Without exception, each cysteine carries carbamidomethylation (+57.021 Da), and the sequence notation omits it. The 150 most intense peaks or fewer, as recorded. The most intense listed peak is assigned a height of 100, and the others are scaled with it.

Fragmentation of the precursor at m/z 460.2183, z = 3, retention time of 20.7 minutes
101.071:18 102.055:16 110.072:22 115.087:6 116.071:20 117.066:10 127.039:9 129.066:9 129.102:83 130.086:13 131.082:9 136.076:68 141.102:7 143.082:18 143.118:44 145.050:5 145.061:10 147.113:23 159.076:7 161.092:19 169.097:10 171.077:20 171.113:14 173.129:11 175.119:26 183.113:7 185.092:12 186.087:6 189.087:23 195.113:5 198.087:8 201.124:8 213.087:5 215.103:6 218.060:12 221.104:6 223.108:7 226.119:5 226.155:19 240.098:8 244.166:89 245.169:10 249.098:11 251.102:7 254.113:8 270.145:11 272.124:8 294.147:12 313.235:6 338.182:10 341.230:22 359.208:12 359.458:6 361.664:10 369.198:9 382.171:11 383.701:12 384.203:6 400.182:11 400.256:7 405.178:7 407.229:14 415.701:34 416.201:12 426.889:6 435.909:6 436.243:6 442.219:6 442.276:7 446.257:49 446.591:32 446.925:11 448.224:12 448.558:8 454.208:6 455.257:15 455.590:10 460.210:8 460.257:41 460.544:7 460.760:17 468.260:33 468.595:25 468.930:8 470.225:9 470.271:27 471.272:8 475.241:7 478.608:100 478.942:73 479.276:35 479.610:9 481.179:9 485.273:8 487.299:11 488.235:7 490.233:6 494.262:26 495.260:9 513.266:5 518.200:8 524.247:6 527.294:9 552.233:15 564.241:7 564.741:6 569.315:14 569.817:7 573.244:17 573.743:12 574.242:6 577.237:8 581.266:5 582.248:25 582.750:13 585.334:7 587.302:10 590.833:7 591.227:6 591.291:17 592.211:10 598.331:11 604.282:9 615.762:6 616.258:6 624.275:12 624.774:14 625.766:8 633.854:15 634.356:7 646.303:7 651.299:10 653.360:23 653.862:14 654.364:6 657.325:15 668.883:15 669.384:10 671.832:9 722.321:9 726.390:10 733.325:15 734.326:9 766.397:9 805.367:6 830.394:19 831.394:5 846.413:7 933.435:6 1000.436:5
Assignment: IQHNNDYSYPK
Chance of being right: 0.99
Elemental formula: C61H87N17O20 | Monoisotopic mass: 1377.6313 Da | Cleavages seen: 6 of 10 | Taxon: Mus musculus | Observed mass: 1377.633 Da | Order not fixed by the main ion series: I1-H3, N4-D6
Explained peaks: y1 147.113 | y2 244.166 | y3 407.229 | y4 494.262 | y5 657.325 | y8 1000.436 | b6 722.321 | b6++ 361.664 | y1-H2O 129.102 | y1-NH3 130.086 | y2-H2O 226.155 | y10-H2O++ 624.275 | y10-NH3++ 624.774 | b4-H2O 475.241 | internal-HNND 481.179 | imm Q 101.071 | imm H 110.072 | imm Y 136.076 | y2 M+1 245.169 | y4 M+1 495.260

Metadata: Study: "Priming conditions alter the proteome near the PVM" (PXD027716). Source organism: Mus musculus. Sample conditions: strain: T. gondii ME49 expressing GFP and luciferase; material: bone marrow-derived dendritic cells; treatment: Toxoplasma gondii infection; time: 2 h post-infection. The proteins had been digested by trypsin. Run on Q Exactive HF, fragmented with HCD.